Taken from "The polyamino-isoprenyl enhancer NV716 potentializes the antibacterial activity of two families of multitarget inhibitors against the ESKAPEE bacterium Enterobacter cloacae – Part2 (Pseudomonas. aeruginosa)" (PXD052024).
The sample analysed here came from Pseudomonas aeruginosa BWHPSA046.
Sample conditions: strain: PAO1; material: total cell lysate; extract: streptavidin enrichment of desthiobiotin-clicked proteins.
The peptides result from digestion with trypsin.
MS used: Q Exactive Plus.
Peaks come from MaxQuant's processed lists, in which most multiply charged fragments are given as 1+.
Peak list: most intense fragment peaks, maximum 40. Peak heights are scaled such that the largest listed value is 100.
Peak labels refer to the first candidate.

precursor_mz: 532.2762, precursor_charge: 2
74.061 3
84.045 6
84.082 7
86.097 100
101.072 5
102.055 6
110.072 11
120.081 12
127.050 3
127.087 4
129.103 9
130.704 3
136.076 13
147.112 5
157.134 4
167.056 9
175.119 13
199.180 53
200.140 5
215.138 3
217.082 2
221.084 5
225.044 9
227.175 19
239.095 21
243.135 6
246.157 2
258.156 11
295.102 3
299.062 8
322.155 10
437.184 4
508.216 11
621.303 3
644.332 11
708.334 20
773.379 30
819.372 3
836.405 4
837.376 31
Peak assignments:
175.119  y1
322.155  y2
437.184  y3
508.216  y4
621.303  y5
708.334  y6
837.376  y7
227.175  b2
258.156  y2-CH4SO
644.332  y6-CH4SO
773.379  y7-CH4SO
819.372  y7-H2O
199.180  a2
215.138  int(LE-CO)
217.082  int(ES)
243.135  int(LE)
84.045  imm(E-H2O)
86.097  imm(L/I)
102.055  imm(E)
Top hit: LLESLADM[Oxidation]R, confident, 99%
Formula: C44H78N12O16S
Precursor mass error: -0.1 ppm
Share of listed intensity explained: 70%
Backbone bonds with an ion: 7 of 8
Protein match: Ribosomal RNA small subunit methyltransferase I (rsmI, Q9HVZ3)
Species: Pseudomonas aeruginosa